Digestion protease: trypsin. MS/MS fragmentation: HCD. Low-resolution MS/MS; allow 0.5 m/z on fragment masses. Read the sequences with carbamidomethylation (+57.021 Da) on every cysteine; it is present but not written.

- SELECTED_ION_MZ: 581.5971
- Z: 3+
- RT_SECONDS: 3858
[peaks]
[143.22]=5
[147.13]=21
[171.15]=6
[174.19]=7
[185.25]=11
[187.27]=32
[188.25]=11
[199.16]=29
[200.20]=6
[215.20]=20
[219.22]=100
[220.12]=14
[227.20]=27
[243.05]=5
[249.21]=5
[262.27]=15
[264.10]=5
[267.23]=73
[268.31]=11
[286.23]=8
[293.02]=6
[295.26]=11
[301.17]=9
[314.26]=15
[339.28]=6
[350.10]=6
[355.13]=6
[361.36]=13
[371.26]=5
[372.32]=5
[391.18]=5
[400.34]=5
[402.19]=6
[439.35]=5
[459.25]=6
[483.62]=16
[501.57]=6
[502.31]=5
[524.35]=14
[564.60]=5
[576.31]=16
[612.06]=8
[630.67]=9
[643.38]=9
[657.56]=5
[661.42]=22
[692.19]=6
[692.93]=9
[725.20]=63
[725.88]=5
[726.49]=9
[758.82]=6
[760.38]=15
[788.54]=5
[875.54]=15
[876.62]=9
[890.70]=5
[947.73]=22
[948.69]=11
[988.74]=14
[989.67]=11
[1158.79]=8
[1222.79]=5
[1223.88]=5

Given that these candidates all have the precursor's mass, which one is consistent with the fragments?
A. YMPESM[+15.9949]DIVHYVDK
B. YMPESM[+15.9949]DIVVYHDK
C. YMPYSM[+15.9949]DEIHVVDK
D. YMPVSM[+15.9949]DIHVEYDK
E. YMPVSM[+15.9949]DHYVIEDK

Choice A (YMPESM[+15.9949]DIVHYVDK). The b and y ions that match come to 12 for A, 10 for B, 6 for C, 4 for D and 5 for E.

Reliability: secure
Matched peaks: y1 at 147.13, y2 at 262.27, a2 at 267.23, b2 at 295.26, y3 at 361.36, b8-H2O++ or y12+++ at 483.62, y4 at 524.35, y10++ at 612.06, y5-H2O at 643.38, y5 at 661.42, b11++ at 692.19, y12++ at 725.20, y6 at 760.38, y8 at 988.74, y8 isotope at 989.67, y10 at 1222.79